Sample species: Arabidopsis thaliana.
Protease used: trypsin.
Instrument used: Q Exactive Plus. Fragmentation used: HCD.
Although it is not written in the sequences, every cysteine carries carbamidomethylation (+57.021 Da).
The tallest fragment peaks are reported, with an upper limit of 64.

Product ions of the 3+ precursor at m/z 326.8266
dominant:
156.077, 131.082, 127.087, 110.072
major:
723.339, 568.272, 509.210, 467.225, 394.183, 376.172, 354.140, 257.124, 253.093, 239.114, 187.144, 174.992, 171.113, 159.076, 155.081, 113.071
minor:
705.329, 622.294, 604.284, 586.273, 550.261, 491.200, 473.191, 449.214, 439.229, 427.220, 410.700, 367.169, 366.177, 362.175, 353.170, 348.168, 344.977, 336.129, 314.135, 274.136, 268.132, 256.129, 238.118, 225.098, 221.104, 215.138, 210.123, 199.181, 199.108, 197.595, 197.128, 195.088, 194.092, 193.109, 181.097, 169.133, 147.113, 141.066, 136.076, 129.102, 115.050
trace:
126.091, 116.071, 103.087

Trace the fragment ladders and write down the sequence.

At charge 3+, a precursor m/z of 326.8266 gives a neutral mass of 977.458 Da.

From a start of water plus a proton (19.018), the y ions read from the C-terminal end:
y1 156.077: +137.059 = H
y2 257.124: +101.047 = T
y3 394.183: +137.059 = H
y4 509.210: +115.027 = D
y5 622.294: +113.084 = L/I
y6 723.339: +101.045 = T
From the final y ion to the full peptide (MH+): 255.13 = an unresolved gap

b series, read from the N-terminus, starting from a proton (1.007):
b2 159.076: +158.069 = perhaps A + S, or G + T (order unknown)
b3 256.129: +97.053 = P

These singly charged ions give only part of the sequence: (158.069 Da)PTLDHTH. L = Leu or Ile.

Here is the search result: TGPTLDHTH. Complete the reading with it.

158.069 = TG (calculated 158.069)
Whole peptide: calculated 977.457 Da, measured 977.458.

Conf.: 99%
Identified fragments: 156.077 -> y1; 257.124 -> y2; 394.183 -> y3; 197.595 -> y3 2+; 509.210 -> y4; 622.294 -> y5; 723.339 -> y6; 362.175 -> y6 2+; 410.700 -> y7 2+; 274.136 -> y7 3+; 159.076 -> b2; 256.129 -> b3; 239.114 -> y2-H2O; 376.172 -> y3-H2O; 491.200 -> y4-H2O; 604.284 -> y5-H2O; 705.329 -> y6-H2O; 353.170 -> y6-H2O 2+; 141.066 -> b2-H2O; 238.118 -> b3-H2O; 131.082 -> a2; 127.087 -> int(GP-CO); 155.081 -> int(GP); 171.113 -> int(PT-CO); 181.097 -> int(PT-H2O); 187.144 -> int(TL-CO); 197.128 -> int(TL-H2O); 199.108 -> int(PT); 215.138 -> int(TL); 225.098 -> int(DH-CO); 253.093 -> int(DH); 336.129 -> int(DHT-H2O); 354.140 -> int(DHT); 366.177 -> int(LDH); 427.220 -> int(PTLD); 467.225 -> int(TLDH); 110.072 -> H immonium